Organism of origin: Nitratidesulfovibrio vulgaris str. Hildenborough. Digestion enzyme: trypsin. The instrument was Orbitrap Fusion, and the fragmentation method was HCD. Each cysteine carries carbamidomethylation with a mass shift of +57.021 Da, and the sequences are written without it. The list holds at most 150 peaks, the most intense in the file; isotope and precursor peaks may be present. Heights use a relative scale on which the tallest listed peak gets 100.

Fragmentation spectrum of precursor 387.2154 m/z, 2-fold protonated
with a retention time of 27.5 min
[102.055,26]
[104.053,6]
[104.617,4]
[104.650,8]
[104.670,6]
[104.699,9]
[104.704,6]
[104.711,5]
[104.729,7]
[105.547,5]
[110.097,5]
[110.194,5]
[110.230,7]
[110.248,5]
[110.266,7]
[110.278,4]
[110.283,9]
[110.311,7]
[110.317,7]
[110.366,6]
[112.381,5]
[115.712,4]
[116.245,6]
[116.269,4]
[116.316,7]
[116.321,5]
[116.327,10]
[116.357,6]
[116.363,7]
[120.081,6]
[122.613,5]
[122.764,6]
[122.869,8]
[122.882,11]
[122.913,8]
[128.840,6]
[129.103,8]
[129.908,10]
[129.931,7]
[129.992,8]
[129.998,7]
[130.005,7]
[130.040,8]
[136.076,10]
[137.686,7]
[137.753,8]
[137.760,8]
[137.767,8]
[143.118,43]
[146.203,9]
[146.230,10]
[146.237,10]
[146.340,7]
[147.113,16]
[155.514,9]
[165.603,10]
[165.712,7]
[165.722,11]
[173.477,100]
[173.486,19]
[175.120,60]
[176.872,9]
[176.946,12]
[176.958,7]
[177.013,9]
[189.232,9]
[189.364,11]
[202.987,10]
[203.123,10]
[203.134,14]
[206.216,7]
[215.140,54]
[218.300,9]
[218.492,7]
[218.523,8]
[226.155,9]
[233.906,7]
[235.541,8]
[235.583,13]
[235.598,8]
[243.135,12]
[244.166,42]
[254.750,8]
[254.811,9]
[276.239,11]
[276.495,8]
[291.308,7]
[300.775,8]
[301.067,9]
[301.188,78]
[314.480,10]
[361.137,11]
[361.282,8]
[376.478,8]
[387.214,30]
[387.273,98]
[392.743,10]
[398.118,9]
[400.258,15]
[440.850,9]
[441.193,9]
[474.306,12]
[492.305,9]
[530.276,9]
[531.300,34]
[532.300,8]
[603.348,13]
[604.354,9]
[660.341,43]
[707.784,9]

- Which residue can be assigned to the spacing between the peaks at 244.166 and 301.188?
  The separation is 57.022, consistent with glycine (G) at residue mass 57.021.

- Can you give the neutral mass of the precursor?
  First m/z − 1.00728, then × 2: 772.416 Da.

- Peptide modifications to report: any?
  No, none to report.

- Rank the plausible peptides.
  1. LEMVGPK | very high, 99%

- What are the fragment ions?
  {"102.06": "immonium E", "104.05": "immonium M", "129.10": "y1-H2O", "147.11": "y1", "215.14": "a2", "226.16": "y2-H2O", "243.14": "b2", "244.17": "y2", "301.19": "y3", "387.21": "prec(2+)", "400.26": "y4", "531.30": "y5", "532.30": "y5 iso1", "660.34": "y6"}

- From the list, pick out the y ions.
  y1, y2, y3, y4, y5 and y6.